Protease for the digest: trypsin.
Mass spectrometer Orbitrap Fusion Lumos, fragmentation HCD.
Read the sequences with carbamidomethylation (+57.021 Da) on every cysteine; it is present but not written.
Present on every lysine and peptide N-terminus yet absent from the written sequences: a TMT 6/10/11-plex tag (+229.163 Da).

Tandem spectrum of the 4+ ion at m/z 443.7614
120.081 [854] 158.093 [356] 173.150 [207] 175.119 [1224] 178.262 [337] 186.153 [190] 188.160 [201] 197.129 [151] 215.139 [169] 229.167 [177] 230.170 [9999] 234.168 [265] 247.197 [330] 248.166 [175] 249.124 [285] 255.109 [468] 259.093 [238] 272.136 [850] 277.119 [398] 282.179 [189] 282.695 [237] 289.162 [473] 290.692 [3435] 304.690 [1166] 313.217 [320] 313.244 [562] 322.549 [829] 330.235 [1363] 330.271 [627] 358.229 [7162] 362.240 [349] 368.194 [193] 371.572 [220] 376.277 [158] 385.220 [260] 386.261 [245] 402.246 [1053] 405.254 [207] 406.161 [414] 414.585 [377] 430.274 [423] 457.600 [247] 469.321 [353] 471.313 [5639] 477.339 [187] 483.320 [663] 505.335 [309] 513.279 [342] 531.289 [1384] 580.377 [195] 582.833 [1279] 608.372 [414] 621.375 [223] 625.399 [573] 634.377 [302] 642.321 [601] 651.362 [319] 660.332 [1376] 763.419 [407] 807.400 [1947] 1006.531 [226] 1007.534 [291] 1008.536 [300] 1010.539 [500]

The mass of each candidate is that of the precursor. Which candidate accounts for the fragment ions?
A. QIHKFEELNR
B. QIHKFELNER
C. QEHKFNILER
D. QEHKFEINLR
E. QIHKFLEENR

QIHKFEELNR, candidate A.

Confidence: 0.99
Identified fragments:
230.170: intact tag
358.229: b1
471.313: b2
807.400: y6
531.289: y4
660.332: y5
330.235: a1
582.833: y7(2+)
175.119: y1
304.690: b3(2+)
402.246: y3
120.081: immonium F
272.136: y2-17
322.549: b4(3+)
483.320: b4(2+)
642.321: y5-18
289.162: y2
608.372: b3
406.161: int(FEE)
763.419: int(KFEE)
277.119: int(FE)
414.585: b6(3+)
158.093: y1-17
513.279: y4-18
651.362: y8(2+)
505.335: int(KF)
634.377: int(KFE)
249.124: int(FE-28)
385.220: y3-17
457.600: b7(3+)
259.093: int(EE)
621.375: b6(2+)
371.572: b5(3+)
580.377: a3
477.339: int(KF-28)